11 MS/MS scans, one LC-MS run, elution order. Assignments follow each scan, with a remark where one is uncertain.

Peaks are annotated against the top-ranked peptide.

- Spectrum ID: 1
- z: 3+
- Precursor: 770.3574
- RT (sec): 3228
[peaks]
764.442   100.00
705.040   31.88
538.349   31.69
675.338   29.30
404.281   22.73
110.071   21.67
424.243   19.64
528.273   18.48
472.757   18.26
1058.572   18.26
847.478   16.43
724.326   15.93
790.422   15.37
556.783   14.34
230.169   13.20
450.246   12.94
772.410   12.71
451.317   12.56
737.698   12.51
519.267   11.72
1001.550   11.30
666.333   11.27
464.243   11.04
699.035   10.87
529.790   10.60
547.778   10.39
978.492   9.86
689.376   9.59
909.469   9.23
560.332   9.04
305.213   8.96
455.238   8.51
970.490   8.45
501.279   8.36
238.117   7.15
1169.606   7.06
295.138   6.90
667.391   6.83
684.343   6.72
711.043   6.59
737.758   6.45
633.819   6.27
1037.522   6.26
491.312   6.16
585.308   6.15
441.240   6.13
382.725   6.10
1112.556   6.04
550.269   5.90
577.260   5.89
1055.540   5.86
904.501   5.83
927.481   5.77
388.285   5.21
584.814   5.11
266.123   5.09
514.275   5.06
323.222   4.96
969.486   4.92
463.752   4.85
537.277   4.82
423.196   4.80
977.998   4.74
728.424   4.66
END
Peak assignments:
Imm-H	110.071
internal HQ	266.123
cleaved tag	305.213
y4++	382.725
b1+	404.281
y5-H3PO4++	424.243
y1+	451.317
b6-H3PO4++	464.243
b2+	491.312
y7-H3PO4++	501.279
b7-H3PO4++	528.273
y8-H3PO4++	529.790
y2+	538.349
y7++	550.269
b8-H3PO4++	556.783
b3-H3PO4+	560.332
b7++	577.260
b10-H3PO4++	633.819
y3+	667.391
b4-H3PO4+	689.376
b11-H3PO4++	724.326
prec-H3PO4+++	737.698
y4+	764.442
b5-H3PO4+	790.422
y5-H3PO4+	847.478
y6-H3PO4+	904.501
b6-H3PO4+	927.481
y7-H3PO4+	1001.550
b7-H3PO4+	1055.540
y8-H3PO4+	1058.572
b8-H3PO4+	1112.556
Ranking:
1) (+304.21)-VSS(+79.97)ETHQGPGT(+79.97)PESK(+304.21) - 70%
2) (+304.21)-VSSET(+79.97)HQGPGT(+79.97)PESK(+304.21) - 25%
Neutral mass: 2308.050 Da

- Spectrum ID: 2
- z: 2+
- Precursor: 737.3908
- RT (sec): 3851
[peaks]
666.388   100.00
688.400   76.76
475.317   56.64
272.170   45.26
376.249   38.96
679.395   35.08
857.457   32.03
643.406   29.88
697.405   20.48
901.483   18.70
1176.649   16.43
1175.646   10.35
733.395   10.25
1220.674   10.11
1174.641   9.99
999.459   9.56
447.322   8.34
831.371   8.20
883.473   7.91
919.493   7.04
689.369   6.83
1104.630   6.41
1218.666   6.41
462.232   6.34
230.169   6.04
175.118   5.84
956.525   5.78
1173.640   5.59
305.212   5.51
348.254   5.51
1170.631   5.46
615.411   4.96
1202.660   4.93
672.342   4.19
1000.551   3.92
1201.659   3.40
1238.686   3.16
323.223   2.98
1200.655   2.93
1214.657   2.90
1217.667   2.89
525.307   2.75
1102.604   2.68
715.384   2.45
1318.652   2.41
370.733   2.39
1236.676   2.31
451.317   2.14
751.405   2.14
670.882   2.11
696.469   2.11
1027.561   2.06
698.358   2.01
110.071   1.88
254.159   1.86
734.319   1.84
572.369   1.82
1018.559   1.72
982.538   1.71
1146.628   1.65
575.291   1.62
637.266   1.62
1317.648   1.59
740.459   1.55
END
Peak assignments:
y1+	175.118
y2-H2O+	254.159
y2+	272.170
cleaved tag	305.212
a1+	348.254
b1+	376.249
a2+	447.322
b2+	475.317
b3+	572.369
a4+	615.411
y5+	637.266
b4+	643.406
prec-H3PO4++	688.400
y7-H3PO4+	733.395
y6+	734.319
b5+	740.459
y7+	831.371
y9-H3PO4+	901.483
y9+	999.459
y10-H3PO4+	1000.551
b9-H3PO4+	1104.630
Ranking:
1) (+304.21)-AVPAPPPTS(+79.97)PR - 98%
Matched intensity: 49% | Neutral mass: 1472.767 Da

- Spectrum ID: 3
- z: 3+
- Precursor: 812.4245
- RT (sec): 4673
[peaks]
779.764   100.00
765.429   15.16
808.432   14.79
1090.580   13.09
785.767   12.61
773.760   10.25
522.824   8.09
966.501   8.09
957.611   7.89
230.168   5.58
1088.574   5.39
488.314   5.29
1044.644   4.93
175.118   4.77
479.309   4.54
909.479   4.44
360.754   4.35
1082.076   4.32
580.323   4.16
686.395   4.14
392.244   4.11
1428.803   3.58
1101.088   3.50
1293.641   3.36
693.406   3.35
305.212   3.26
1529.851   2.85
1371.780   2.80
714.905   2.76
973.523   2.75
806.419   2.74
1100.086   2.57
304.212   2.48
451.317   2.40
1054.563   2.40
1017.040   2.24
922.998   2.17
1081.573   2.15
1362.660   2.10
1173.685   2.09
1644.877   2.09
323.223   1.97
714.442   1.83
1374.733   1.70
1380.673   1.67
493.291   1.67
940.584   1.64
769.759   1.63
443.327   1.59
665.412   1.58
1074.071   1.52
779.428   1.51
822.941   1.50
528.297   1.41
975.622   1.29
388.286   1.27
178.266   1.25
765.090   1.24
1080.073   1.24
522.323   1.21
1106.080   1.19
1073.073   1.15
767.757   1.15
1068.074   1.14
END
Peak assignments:
y1+	175.118
y2++	304.212
cleaved tag	305.212
y3++	360.754
b1+	392.244
y6-H2O++	479.309
y6++	488.314
b2+	493.291
y7-H3PO4++	522.824
b3+	580.323
a4+	665.412
y10-H3PO4++	686.395
b4+	693.406
y11-H3PO4++	714.905
y12-H3PO4++	765.429
prec-H3PO4+++	779.764
prec-H2O+++	806.419
b5+	808.432
y13-H3PO4++	822.941
b6+	909.479
y15-H3PO4++	922.998
y6-H2O+	957.611
b7+	966.501
y16-H3PO4++	973.523
y6+	975.622
y7-H3PO4+	1044.644
y8-H3PO4+	1173.685
b10+	1293.641
b11-H3PO4+	1362.660
y10-H3PO4+	1371.780
y11-H3PO4+	1428.803
y12-H3PO4+	1529.851
y13-H3PO4+	1644.877
Ranking:
1) (+304.21)-STSIDTGPTES(+79.97)PASLK(+304.21)R - 50%
2) (+304.21)-STSIDTGPTESPAS(+79.97)LK(+304.21)R - 45%
Neutral mass: 2434.252 Da

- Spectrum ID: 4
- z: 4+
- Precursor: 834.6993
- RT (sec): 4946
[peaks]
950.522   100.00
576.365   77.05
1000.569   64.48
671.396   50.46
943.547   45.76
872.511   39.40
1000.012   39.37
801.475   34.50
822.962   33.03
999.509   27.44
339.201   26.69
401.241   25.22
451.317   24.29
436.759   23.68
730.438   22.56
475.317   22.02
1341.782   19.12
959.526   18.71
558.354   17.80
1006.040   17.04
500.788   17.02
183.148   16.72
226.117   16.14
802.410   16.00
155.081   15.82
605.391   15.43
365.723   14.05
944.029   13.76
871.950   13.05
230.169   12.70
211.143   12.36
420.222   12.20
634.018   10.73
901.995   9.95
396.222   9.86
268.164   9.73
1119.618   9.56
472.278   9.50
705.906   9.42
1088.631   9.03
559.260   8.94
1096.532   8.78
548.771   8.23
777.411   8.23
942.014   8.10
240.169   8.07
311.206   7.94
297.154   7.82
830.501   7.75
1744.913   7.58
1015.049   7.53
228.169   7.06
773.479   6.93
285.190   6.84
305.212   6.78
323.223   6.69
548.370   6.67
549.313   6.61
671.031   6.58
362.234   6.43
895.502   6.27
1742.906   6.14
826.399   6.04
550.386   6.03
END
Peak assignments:
internal PG	155.081
internal PL-CO	183.148
internal PL	211.143
internal QP	226.117
internal GPL	268.164
internal PGAA	297.154
cleaved tag	305.212
internal PLQ	339.201
b1+	362.234
internal GPLQ	396.222
y1+	451.317
b2+	475.317
a3+	548.370
y2+	550.386
b3-H2O+	558.354
b3+	576.365
y9++	671.396
y10-H3PO4++	705.906
b5+	730.438
a6+	773.479
b6+	801.475
y12-H3PO4++	822.962
y12++	871.950
b7+	872.511
y14-H3PO4++	901.995
b8+	943.547
y15-H3PO4++	950.522
y15++	999.509
y15++ isotope	1000.012
b9+	1000.569
y7+	1088.631
y18-H3PO4++	1119.618
y9+	1341.782
y12+	1742.906
Ranking:
1) (+304.21)-GLTPGAAAGPLQPSAPHS(+79.97)PRPQQGQVK(+304.21) - 99%
Matched intensity: 71% | Neutral mass: 3334.768 Da

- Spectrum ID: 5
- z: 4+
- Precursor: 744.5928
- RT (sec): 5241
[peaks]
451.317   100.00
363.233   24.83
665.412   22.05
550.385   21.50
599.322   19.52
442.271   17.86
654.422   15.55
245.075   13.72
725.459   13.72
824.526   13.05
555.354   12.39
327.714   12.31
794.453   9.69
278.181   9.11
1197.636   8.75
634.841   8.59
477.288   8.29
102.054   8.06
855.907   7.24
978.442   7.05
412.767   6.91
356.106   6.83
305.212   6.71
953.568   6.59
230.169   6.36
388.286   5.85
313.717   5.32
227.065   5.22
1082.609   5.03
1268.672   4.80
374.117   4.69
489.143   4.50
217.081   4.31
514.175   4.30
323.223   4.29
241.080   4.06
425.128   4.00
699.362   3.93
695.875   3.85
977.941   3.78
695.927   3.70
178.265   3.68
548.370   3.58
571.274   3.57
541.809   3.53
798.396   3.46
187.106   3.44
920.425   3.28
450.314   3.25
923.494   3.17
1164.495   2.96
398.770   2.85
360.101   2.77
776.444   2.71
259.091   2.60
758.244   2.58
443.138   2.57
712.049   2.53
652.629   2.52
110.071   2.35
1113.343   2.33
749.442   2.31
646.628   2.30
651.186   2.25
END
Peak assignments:
Imm-E	102.054
Imm-H	110.071
internal ED-CO	217.081
internal ED-H2O	227.065
internal EE-H2O	241.080
internal ED	245.075
internal EE	259.091
b2++	278.181
cleaved tag	305.212
b3++	327.714
internal EED-H2O	356.106
internal DED	360.101
b4++	363.233
internal EED	374.117
b5++	412.767
b1+	442.271
y1+	451.317
b6++	477.288
internal EDED	489.143
b7++	541.809
y2+	550.385
b2+	555.354
b8++	599.322
b9++	634.841
b3+	654.422
y3+	665.412
b10++	699.362
b4+	725.459
y4-H2O+	776.444
y4+	794.453
b12-H3PO4++	798.396
b5+	824.526
b13-H3PO4++	855.907
b14-H3PO4++	920.425
y5+	923.494
b6+	953.568
b15-H3PO4++	977.941
b15-H3PO4++ isotope	978.442
b7+	1082.609
b18-H3PO4++	1164.495
b8+	1197.636
b9+	1268.672
Ranking:
1) (+304.21)-HLVAVEEDAES(+79.97)EDEDEEDVK(+304.21) - 99%
Matched intensity: 85% | Neutral mass: 2974.342 Da

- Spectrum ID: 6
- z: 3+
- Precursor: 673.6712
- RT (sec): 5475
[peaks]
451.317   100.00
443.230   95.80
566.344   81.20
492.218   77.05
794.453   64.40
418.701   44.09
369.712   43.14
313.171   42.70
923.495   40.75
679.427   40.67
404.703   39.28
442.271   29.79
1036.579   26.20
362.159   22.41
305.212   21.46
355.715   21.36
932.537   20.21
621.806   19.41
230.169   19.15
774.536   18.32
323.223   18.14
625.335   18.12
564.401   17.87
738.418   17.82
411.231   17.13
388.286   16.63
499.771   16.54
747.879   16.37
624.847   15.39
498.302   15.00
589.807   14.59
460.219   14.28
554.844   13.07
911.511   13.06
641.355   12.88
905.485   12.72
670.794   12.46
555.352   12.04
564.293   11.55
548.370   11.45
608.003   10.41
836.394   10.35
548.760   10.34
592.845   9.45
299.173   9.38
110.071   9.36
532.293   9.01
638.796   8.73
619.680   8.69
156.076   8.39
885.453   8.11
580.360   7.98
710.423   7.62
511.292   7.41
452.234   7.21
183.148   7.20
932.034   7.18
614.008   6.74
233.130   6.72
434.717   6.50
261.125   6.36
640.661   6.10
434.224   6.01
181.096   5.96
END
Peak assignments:
Imm-H	110.071
internal LM(+15.99)-CO	233.130
internal LM(+15.99)	261.125
cleaved tag	305.212
b3-H3PO4++	313.171
b3++	362.159
b4-H3PO4++	369.712
b4++	418.701
b1+	442.271
b5-H3PO4++	443.230
y1+	451.317
b5++	492.218
b6-H3PO4++	499.771
b2-H3PO4+	511.292
b6++	548.760
b7-H3PO4++	564.293
y2+	566.344
b8-H3PO4++	621.806
b3-H3PO4+	625.335
b8++	670.794
y3+	679.427
b4-H3PO4+	738.418
y4+	794.453
b4+	836.394
b5-H3PO4+	885.453
y5-H2O+	905.485
y5+	923.495
y6+	1036.579
Ranking:
1) (+304.21)-HS(+79.97)NLM(+15.99)LEDLDK(+304.21) - 99%
Matched intensity: 66% | Neutral mass: 2017.992 Da

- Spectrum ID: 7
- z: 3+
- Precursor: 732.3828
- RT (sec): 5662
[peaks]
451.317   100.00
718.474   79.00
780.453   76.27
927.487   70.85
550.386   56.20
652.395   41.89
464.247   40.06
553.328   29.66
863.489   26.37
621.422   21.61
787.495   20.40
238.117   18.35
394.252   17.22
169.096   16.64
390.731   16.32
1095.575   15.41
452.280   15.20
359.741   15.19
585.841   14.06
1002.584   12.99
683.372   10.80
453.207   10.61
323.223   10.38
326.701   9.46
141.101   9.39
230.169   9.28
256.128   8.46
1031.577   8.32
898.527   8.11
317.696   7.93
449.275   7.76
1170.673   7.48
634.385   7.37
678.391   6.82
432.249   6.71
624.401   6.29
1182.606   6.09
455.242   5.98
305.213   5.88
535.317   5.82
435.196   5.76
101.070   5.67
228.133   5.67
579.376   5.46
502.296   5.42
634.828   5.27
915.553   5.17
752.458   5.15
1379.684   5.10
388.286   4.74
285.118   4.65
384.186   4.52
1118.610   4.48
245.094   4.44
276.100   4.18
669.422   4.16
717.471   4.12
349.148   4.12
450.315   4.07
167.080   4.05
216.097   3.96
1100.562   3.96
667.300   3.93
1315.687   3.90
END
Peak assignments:
Imm-Q	101.070
internal PA-CO	141.101
internal PA	169.096
internal SQ	216.097
internal VQ	228.133
internal PAS-H2O	238.117
internal M(+15.99)P	245.094
internal PAS	256.128
internal QM(+15.99)	276.100
cleaved tag	305.213
y4++	359.741
internal PASQ	384.186
y5-H3PO4++	394.252
y1+	451.317
b1+	452.280
b2-H2O+	535.317
y2+	550.386
b2+	553.328
y9-H3PO4++	585.841
y3+	621.422
a3+	624.401
b3-H2O+	634.385
y9++	634.828
b3+	652.395
y4+	718.474
a4+	752.458
b4+	780.453
y5-H3PO4+	787.495
b5-CH4SO+	863.489
y6-H3PO4+	915.553
b5+	927.487
y7-H3PO4+	1002.584
b7-CH4SO+	1031.577
b7+	1095.575
y7+	1100.562
b8-CH4SO+	1118.610
y9-H3PO4+	1170.673
b8+	1182.606
b10-H3PO4+	1379.684
Ranking:
1) (+304.21)-FTVQM(+15.99)PASQS(+79.97)PAVK(+304.21) - 99%
Matched intensity: 79% | Neutral mass: 2194.127 Da

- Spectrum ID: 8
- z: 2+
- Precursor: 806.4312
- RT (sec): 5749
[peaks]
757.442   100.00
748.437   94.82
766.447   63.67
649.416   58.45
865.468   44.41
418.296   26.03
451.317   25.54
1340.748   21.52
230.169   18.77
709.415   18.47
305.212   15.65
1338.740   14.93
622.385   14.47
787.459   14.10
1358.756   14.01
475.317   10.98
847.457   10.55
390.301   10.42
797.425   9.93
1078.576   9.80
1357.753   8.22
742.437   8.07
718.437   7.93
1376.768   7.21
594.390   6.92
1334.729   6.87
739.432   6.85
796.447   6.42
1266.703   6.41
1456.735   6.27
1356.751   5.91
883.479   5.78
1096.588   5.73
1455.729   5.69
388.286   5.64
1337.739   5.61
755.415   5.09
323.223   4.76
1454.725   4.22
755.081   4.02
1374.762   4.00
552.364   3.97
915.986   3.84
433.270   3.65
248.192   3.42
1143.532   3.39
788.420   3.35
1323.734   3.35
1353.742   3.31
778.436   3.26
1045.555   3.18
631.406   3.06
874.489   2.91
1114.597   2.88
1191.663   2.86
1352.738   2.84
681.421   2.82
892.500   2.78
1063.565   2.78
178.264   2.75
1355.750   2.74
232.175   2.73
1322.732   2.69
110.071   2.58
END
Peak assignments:
cleaved tag	305.212
a1+	390.301
b1+	418.296
y1+	451.317
b2+	475.317
y2+	552.364
a3+	594.390
b3+	622.385
y3-H2O+	631.406
y3+	649.416
a4+	681.421
b4+	709.415
y4-H3PO4+	718.437
prec-H3PO4++	757.442
b5-H2O+	778.436
b5+	796.447
prec-H2O++	797.425
b6-H3PO4+	865.468
y6-H3PO4+	892.500
b8-H3PO4+	1063.565
y8-H3PO4+	1096.588
b8-H2O+	1143.532
Ranking:
1) (+304.21)-LGFSSS(+79.97)PTK(+304.21) - 99%
Matched intensity: 48% | Neutral mass: 1610.848 Da

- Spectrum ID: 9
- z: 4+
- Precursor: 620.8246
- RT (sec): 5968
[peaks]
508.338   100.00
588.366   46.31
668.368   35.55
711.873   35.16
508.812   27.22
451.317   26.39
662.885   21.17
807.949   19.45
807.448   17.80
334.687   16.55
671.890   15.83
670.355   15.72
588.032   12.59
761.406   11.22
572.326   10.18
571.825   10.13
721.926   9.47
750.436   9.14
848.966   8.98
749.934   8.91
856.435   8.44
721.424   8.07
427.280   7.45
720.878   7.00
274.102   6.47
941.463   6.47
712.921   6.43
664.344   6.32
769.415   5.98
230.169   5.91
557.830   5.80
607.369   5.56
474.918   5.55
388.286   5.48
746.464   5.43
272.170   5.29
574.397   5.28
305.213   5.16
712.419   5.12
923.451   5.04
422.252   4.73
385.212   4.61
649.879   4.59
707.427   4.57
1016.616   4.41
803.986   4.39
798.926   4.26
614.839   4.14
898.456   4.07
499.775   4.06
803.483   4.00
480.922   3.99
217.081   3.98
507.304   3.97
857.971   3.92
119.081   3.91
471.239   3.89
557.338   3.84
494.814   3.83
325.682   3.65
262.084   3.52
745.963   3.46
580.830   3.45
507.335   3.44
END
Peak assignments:
internal DT	217.081
internal TC(+57.02)	262.084
internal GDT	274.102
cleaved tag	305.213
y3++	334.687
y4++	385.212
b5-H3PO4++	427.280
y1+	451.317
y6++	471.239
y2+	508.338
b6-H3PO4++	508.812
b7-H3PO4++	557.338
b2+	574.397
y3+	668.368
b8++	670.355
b9-H3PO4++	671.890
b9-H2O++	711.873
b9++	720.878
b10-H3PO4++	721.424
b10-H3PO4++ isotope	721.926
b11-H3PO4++	749.934
b11-H3PO4++ isotope	750.436
b10-H2O++	761.406
y4+	769.415
b11++	798.926
b12-H3PO4++	807.448
b12-H3PO4++ isotope	807.949
b12++	856.435
b13-H3PO4++	857.971
y6-H2O+	923.451
y6+	941.463
b6-H3PO4+	1016.616
Ranking:
1) (+304.21)-LRPLS(+79.97)YPQTVGDTC(+57.02)GK(+304.21) - 98%
Matched intensity: 66% | Neutral mass: 2479.269 Da

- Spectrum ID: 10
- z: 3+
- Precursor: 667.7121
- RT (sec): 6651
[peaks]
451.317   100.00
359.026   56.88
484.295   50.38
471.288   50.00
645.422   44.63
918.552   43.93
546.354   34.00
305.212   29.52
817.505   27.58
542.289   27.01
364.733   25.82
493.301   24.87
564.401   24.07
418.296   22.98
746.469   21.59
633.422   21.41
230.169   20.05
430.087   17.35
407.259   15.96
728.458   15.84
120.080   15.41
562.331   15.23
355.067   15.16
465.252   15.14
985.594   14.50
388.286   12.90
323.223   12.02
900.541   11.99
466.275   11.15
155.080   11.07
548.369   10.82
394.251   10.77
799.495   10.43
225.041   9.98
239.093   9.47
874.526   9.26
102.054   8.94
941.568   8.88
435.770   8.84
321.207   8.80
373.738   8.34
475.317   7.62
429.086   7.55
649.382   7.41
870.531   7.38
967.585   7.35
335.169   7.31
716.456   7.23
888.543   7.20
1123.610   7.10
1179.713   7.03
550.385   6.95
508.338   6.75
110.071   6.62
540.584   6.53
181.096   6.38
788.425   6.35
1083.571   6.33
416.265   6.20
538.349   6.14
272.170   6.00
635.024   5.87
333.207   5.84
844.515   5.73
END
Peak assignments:
internal PG	155.080
cleaved tag	305.212
y5-H3PO4++	416.265
b1+	418.296
y1+	451.317
y5++	465.252
b2+	475.317
y7-H3PO4++	493.301
y7++	542.289
b3+	546.354
y2+	564.401
y3-H3PO4+	633.422
b4+	645.422
b5-H2O+	728.458
b5+	746.469
b6-H2O+	799.495
b6+	817.505
y6-H3PO4+	888.543
b7-H2O+	900.541
b7+	918.552
y7-H3PO4+	985.594
y7+	1083.571
Ranking:
1) (+304.21)-LGAVTATPGPTS(+79.97)LK(+304.21) - 90%
2) (+304.21)-LGAVTATPGPT(+79.97)SLK(+304.21) - 5%
Matched intensity: 49% | Neutral mass: 2000.114 Da

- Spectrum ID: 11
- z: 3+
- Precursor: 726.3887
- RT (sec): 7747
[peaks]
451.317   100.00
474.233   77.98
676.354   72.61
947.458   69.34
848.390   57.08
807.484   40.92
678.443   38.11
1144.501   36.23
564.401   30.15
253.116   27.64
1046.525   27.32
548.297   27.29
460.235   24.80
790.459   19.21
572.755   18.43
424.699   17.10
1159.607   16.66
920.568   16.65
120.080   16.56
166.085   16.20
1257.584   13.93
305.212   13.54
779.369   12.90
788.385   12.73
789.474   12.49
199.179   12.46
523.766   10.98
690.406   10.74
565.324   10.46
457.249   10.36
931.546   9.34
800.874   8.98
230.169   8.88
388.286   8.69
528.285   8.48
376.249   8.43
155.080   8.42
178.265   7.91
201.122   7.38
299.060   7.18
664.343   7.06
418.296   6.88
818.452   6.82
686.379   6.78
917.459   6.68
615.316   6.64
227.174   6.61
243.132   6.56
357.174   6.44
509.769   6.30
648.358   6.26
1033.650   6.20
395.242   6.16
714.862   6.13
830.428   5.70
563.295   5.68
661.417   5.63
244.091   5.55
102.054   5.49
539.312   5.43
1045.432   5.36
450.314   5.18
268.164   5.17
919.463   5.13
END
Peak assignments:
Imm-E	102.054
internal LI-CO	199.179
internal LI	227.174
internal IE	243.132
internal EN	244.091
cleaved tag	305.212
internal IEN	357.174
y4-H2O++	395.242
y1+	451.317
b2+	563.295
y2+	564.401
y3-NH3+	661.417
b3+	664.343
y3+	678.443
b4+	779.369
y4-H2O+	789.474
y4-NH3+	790.459
y4+	807.484
b5-H3PO4+	848.390
y5+	920.568
b6-H3PO4+	947.458
y6+	1033.650
b6+	1045.432
b7-H3PO4+	1046.525
b7+	1144.501
b8-H3PO4+	1159.607
b8+	1257.584
Ranking:
1) (+304.21)-EETDS(+79.97)VVLIENLK(+304.21) - 99%
Matched intensity: 53% | Neutral mass: 2176.144 Da

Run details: Experimental condition: fraction: 6. Digestion enzyme: trypsin. The fragments were produced by HCD.